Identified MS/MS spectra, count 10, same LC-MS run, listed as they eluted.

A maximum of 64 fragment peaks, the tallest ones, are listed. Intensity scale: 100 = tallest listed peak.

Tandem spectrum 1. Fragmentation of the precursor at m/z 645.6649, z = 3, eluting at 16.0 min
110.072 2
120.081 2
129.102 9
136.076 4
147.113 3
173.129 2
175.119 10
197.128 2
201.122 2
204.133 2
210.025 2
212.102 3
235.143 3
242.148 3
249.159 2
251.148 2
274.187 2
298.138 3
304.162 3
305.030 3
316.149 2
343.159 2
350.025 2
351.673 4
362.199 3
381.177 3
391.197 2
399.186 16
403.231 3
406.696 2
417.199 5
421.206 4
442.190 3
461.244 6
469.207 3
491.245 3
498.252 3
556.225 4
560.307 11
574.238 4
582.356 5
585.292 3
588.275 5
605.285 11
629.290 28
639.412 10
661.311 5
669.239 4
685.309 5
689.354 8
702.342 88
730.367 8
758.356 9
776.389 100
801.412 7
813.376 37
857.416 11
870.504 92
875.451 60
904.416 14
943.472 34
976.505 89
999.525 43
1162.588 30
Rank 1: VYQQSTSVVLQPNETNK
How sure: 90%
Fragment ions: 702.342: y6 | 813.376: y7-17 | 943.472: y8 | 605.285: y5 | 129.102: y1-18 | 685.309: y6-17 | 588.275: b5-18 | 136.076: Y immonium | 351.673: y6(2+) | 147.113: y1 | 442.190: internal PNET | 491.245: y4 | 235.143: a2 | 362.199: y3 | 343.159: y6-17(2+) | 406.696: y7-18(2+) | 391.197: b3

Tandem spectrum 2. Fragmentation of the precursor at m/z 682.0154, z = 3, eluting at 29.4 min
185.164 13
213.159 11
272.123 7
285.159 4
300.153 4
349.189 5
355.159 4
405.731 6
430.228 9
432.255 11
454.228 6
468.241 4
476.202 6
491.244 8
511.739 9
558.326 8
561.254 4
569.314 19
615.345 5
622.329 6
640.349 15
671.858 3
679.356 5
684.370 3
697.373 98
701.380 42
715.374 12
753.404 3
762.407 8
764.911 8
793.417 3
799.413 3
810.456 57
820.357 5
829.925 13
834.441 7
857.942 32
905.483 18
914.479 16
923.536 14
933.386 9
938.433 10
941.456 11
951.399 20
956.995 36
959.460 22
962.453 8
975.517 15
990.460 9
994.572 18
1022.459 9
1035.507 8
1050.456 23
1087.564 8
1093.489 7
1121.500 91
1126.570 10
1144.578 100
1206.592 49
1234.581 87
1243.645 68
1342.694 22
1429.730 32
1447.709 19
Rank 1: MGFNDRETVALIGAHTVGR
How sure: 99%
Fragment ions: 697.373: y7 | 1121.500: b10 | 1234.581: b11 | 810.456: y8 | 1206.592: a11 | 956.995: y18(2+) | 1050.456: b9 | 951.399: b8 | 569.314: y5 | 994.572: y10 | 640.349: y6 | 923.536: y9 | 432.255: y4 | 933.386: b8-18 | 476.202: b8(2+) | 405.731: y8(2+) | 349.189: y7(2+) | 679.356: y7-18 | 561.254: b10(2+) | 285.159: y5(2+)

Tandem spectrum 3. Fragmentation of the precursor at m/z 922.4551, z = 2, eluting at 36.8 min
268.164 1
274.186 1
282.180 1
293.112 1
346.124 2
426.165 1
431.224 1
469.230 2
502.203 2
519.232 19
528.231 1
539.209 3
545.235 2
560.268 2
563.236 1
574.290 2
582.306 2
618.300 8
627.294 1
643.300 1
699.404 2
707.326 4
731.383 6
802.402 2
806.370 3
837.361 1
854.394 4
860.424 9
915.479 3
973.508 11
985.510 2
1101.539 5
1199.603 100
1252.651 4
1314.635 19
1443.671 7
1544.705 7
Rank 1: VSLTEDPELEIVPC(cam)SR
How sure: 99%
Fragment ions: 1199.603: y10 | 519.232: y4 | 1314.635: y11 | 973.508: y8 | 860.424: y7 | 618.300: y5 | 1443.671: y12 | 1544.705: y13 | 731.383: y6 | 502.203: y4-17 | 469.230: internal PELE | 582.306: internal PELEI | 346.124: internal TED | 627.294: b6-18 | 282.180: b3-18

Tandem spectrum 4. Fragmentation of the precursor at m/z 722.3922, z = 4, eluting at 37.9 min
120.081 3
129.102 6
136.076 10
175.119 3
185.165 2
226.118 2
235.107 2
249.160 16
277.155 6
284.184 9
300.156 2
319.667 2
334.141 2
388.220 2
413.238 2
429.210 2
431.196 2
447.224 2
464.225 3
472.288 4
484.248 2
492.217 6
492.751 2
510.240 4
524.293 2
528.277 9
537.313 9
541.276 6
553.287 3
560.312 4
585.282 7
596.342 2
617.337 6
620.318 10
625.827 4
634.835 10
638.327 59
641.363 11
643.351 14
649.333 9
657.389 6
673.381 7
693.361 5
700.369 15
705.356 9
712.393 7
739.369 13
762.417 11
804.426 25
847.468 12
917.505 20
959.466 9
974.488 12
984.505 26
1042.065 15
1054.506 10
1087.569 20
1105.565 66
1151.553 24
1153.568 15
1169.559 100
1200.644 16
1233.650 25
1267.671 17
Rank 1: YLADNKVIFEGILLKPSM(ox)VTPGAEHK
How sure: 99%
Fragment ions: 1169.559: y11 | 1105.565: y11-64 | 638.327: y6 | 804.426: b7 | 1151.553: y11-18 | 917.505: b8 | 249.160: a2 | 1042.065: y19(2+) | 739.369: y7 | 847.468: y16(2+) | 762.417: y14(2+) | 1054.506: y10-18 | 620.318: y6-18 | 136.076: Y immonium | 705.356: b6 | 649.333: y12(2+) | 585.282: y11(2+) | 277.155: b2 | 129.102: y1-18 | 492.217: internal PGAEH | 541.276: y5 | 617.337: y12-64(2+) | 625.827: b11(2+) | 120.081: F immonium | 553.287: y11-64(2+) | 447.224: internal IFEG | 300.156: internal LAD | 429.210: internal ADNK | 413.238: internal EGIL | 319.667: y6(2+) | 334.141: internal FEG | 484.248: y4 | 431.196: internal PSM(ox)V | 226.118: internal PGA

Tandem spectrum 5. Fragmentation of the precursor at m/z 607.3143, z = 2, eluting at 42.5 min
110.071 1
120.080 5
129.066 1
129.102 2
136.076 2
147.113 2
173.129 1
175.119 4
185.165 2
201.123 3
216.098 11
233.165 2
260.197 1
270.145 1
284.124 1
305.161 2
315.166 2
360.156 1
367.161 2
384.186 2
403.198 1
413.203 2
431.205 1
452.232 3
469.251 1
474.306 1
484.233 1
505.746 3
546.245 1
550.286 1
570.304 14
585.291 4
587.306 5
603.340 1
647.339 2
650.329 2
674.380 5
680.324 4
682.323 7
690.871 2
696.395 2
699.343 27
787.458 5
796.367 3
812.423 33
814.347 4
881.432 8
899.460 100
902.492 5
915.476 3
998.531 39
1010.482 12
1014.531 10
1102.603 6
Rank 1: TNVSIETFFR
How sure: 99%
Fragment ions: 899.460: y7 | 998.531: y8 | 812.423: y6 | 699.343: y5 | 570.304: y4 | 216.098: b2 | 682.323: y5-17 | 120.080: F immonium | 175.119: y1 | 201.123: internal SI | 452.232: y3-17 | 315.166: b3 | 305.161: y2-17 | 384.186: b4-18 | 469.251: y3 | 173.129: internal SI-28

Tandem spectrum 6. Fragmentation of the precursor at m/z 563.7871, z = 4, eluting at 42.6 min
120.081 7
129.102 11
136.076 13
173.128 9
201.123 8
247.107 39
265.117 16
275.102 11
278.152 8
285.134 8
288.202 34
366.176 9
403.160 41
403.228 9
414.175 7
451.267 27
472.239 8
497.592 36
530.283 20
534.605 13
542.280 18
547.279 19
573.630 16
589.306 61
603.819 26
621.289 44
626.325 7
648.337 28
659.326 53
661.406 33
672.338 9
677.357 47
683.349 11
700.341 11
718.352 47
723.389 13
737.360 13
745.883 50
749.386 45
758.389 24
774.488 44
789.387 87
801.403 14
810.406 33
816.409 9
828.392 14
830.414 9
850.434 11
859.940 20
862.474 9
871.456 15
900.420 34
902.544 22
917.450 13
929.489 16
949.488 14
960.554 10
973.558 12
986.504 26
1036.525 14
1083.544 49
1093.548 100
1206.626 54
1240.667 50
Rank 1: EYQIVEHFLGSSLKDEVMK
How sure: 99%
Fragment ions: 1093.548: y10 | 1206.626: y11 | 745.883: y13(2+) | 677.357: y12(2+) | 749.386: y6 | 621.289: y5 | 403.160: b3-18 | 497.592: y13(3+) | 810.406: y14(2+) | 603.819: y11(2+) | 859.940: y15(2+) | 547.279: y10(2+) | 573.630: y15(3+) | 265.117: a2 | 1036.525: y9 | 801.403: y14-18(2+) | 949.488: y8 | 737.360: y13-17(2+) | 136.076: Y immonium | 275.102: b2-18 | 129.102: y1-18 | 816.409: b14(2+) | 173.128: internal SL-28 | 862.474: y7 | 366.176: internal VEH | 472.239: internal KDEV | 201.123: internal SL | 278.152: y2 | 285.134: internal HF | 414.175: internal EHF | 120.081: F immonium
Probable co-eluting peptide: M(ox)NSIFPDLVEFHAR (3+, m/z 564.61): 530.283: y4 | 659.326: y5 | 758.389: y6 | 986.504: y8

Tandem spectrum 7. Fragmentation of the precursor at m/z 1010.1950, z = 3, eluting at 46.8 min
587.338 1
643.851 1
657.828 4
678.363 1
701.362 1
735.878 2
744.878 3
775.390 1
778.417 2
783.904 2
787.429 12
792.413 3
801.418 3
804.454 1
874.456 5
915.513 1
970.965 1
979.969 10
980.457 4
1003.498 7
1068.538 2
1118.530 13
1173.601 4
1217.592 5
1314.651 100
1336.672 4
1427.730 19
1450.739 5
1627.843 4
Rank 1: KPEVSFVKEEVESILPVDESAEAEVIR
How sure: 90%
Fragment ions: 1314.651: y12 | 1427.730: y13 | 1118.530: y10 | 787.429: b7 | 1003.498: y9 | 1217.592: y11 | 874.456: y8 | 1450.739: y26(2+) | 1627.843: y15 | 657.828: y12(2+) | 1173.601: b10 | 801.418: b14(2+) | 792.413: b14-18(2+) | 744.878: b13(2+) | 735.878: b13-18(2+) | 701.362: b12(2+)

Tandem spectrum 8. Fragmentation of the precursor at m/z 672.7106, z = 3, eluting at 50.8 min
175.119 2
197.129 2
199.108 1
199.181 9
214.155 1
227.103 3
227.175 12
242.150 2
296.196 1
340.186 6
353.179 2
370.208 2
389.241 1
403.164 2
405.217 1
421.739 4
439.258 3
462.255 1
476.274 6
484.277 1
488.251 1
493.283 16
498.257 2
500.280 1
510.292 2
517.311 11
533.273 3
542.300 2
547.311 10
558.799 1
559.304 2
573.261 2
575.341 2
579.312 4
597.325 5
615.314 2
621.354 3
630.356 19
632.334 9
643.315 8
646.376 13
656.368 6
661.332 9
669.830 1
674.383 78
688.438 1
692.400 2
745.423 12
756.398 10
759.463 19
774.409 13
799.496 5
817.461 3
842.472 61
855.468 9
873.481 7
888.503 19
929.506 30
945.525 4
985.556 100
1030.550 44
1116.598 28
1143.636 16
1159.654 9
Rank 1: QIQYGALVLTSPLDQTLR
How sure: 99%
Fragment ions: 842.472: y7 | 1030.550: y9 | 929.506: y8 | 1143.636: y10 | 774.409: b7 | 745.423: y6 | 517.311: y4 | 756.398: b7-18 | 661.332: b6 | 632.334: y5 | 855.468: b8-18 | 643.315: b6-18 | 873.481: b8 | 421.739: y7(2+) | 533.273: b4 | 353.179: b3-17 | 242.150: b2 | 573.261: b5-17 | 615.314: y5-17 | 370.208: b3 | 175.119: y1 | 214.155: a2 | 500.280: y4-17
Probable co-eluting peptide: LLMPELVASIEK (2+, m/z 671.89): 227.175: b2 | 389.241: y3 | 476.274: y4 | 547.311: y5 | 646.376: y6 | 759.463: y7 | 888.503: y8 | 985.556: y9 | 1116.598: y10

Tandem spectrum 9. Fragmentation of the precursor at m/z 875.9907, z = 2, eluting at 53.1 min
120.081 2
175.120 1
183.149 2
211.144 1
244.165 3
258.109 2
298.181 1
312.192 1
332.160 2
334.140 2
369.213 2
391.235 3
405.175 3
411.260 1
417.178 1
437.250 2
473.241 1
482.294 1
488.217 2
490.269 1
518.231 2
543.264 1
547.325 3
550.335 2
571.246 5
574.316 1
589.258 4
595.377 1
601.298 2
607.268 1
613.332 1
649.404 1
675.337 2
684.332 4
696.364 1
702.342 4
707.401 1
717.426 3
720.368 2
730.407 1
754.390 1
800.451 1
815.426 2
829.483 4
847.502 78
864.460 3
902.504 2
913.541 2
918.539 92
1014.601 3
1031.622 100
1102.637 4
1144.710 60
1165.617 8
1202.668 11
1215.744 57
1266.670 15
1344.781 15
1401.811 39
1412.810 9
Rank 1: TTFGEALLAPTVIYVR
How sure: 99%
Fragment ions: 1031.622: y9 | 918.539: y8 | 847.502: y7 | 1144.710: y10 | 1215.744: y11 | 1401.811: y13 | 1344.781: y12 | 829.483: y7-18 | 589.258: b6-18 | 702.342: b7-18 | 405.175: internal FGEA | 1014.601: y9-17 | 334.140: internal FGE | 518.231: b5-18 | 258.109: internal GEA | 120.081: F immonium | 437.250: y3 | 815.426: b8-18 | 550.335: y4 | 332.160: b3-18 | 175.120: y1 | 607.268: b6 | 649.404: y5 | 411.260: internal PTVI
Probable co-eluting peptide: TGIPLTSTLM(ox)GIGVFPK (2+, m/z 874.49): 244.165: y2 | 369.213: b4 | 391.235: y3 | 482.294: b5 | 547.325: y5 | 717.426: y7 | 864.460: y8 | 1266.670: y12

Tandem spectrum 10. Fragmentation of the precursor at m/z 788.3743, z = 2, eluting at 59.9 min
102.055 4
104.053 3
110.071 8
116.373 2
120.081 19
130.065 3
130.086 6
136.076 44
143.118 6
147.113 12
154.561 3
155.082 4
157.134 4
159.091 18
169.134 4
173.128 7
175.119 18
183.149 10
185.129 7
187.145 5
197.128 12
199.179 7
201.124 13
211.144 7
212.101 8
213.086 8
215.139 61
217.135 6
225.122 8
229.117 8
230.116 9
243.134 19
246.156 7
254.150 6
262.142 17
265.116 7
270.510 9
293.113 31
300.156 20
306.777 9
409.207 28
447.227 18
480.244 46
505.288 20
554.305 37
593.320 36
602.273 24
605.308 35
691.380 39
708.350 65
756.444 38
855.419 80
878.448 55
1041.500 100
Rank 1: EIYEWFDIAFDK
How sure: 99%
Fragment ions: 1041.500: y8 | 855.419: y7 | 708.350: y6 | 215.139: a2 | 480.244: y4 | 136.076: Y immonium | 593.320: y5 | 293.113: internal YE | 409.207: y3 | 300.156: internal DIA | 120.081: F immonium | 243.134: b2 | 159.091: W immonium | 262.142: y2 | 201.124: internal DI-28 | 147.113: y1 | 229.117: internal DI | 225.122: b2-18 | 185.129: internal IA | 265.116: internal YE-28 | 130.086: y1-17 | 157.134: internal IA-28 | 102.055: a1

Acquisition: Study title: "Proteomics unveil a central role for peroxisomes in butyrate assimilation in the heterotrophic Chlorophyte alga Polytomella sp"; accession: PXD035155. Sample from Polytomella sp. SAG 198.80. Conditions of this sample: strain: SAG 198.80; material: cells; medium: HBP medium with butyrate (1 gC/L); time: exponential growth phase. The digestion used trypsin. What were the spectra measured on? Q Exactive HF.